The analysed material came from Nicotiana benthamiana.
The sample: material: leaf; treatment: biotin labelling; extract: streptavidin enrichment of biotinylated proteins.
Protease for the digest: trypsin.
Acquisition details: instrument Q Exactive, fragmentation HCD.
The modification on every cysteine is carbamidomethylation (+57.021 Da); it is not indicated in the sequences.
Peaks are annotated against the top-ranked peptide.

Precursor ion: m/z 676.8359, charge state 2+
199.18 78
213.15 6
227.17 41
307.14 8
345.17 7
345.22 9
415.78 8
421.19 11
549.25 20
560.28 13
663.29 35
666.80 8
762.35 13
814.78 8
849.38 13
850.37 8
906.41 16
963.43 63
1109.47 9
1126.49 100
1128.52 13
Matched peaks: 307.14 y(2) +CK; 421.19 y(3) +N; 549.25 y(5) +GA; 663.29 y(6) +N; 762.35 y(7) +V; 849.38 y(8) +S; 906.41 y(9) +G; 963.43 y(10) +G; 1126.49 y(11) +Y; 227.17 b(2) +II; 1109.47 y(11)-17; 199.18 a(2)
Suggested sequence: IIYGGSVNGANCK
Assignment confidence: 0.99
Modified residues: only the fixed ones | Monoisotopic mass: 1351.6554 Da | Precursor error: +1.3 ppm | Intensity explained: 84% | Bonds covered: 9 of 12 | Measured neutral mass: 1351.657 Da | Order taken from the database: G9-A10, C12-K13